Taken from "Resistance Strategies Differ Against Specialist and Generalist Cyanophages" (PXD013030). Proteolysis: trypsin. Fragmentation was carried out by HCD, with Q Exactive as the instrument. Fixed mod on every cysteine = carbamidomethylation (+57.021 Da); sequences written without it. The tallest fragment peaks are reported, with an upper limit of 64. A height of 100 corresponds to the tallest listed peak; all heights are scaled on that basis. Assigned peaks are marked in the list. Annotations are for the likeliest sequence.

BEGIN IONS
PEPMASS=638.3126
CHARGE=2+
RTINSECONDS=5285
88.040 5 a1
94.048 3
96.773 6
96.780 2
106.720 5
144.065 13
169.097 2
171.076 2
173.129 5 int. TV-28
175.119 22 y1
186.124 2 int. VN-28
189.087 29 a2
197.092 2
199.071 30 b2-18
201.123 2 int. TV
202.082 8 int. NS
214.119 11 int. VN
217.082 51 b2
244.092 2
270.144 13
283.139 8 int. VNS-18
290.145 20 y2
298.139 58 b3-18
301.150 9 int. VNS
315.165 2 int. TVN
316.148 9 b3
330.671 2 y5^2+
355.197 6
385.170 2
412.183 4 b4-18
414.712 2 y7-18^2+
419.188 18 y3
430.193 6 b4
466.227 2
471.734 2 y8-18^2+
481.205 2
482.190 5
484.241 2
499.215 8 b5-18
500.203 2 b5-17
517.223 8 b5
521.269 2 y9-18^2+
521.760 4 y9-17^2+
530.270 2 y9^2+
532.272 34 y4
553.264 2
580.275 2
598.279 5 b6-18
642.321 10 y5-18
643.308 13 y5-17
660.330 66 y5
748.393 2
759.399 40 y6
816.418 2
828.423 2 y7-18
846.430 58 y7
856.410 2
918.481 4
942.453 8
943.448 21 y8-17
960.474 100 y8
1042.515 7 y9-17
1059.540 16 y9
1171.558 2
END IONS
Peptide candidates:
1) DTVNSVQLEDR: confident, 99%
Modifications: none | Explained intensity: 89% | Cleavages seen: 9 of 10 | Observed mass: 1274.611 Da